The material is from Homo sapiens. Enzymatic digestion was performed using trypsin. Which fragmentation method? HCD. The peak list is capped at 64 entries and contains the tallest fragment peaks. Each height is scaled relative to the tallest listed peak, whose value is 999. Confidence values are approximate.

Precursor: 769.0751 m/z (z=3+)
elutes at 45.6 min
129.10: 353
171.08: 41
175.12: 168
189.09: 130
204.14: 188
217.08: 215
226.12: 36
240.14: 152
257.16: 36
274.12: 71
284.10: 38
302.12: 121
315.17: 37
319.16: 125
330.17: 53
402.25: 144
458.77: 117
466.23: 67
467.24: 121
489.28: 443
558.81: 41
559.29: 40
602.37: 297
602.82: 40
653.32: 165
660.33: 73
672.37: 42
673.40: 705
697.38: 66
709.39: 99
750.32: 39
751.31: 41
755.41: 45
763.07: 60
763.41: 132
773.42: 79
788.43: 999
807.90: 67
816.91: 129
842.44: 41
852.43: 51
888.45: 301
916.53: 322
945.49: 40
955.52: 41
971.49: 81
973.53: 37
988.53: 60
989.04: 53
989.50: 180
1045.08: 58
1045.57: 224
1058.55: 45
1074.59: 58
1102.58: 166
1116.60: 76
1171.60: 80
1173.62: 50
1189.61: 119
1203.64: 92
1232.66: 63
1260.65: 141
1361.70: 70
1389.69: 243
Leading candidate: SELSSRLDTLSAEKDALSGAVR [high, 99%]
Monoisotopic mass: 2304.1921 Da; Precursor mass error: +4.9 ppm; Explained intensity: 76%; From protein: Huntingtin-interacting protein 1-related protein (HIP1R, O75146); Location: 543-564; Observed mass: 2304.203 Da; Order not fixed by the main ion series: S1-E2, S4-R6, G19-V21
Ion assignments:
175.12  y1
189.09  a2
217.08  b2
257.16  y2-NH3
315.17  internal KDA
330.17  b3
402.25  y4
458.77  y9 2+
489.28  y5
558.81  y11 2+
602.37  y6
660.33  b6
673.40  y7
709.39  y14 2+
755.41  b7-H2O
763.07  parent-H2O 3+
763.41  parent-NH3 3+
773.42  b7
788.43  y8
807.90  b15-H2O 2+
816.91  b15 2+
852.43  b16 2+
888.45  b8
916.53  y9
971.49  b9-H2O
988.53  y19 2+
989.50  b9
1045.08  y20 2+
1045.57  y10
1074.59  a10
1102.58  b10
1116.60  y11
1171.60  b11-H2O
1189.61  b11
1203.64  y12
1232.66  a12
1260.65  b12
1361.70  a13
1389.69  b13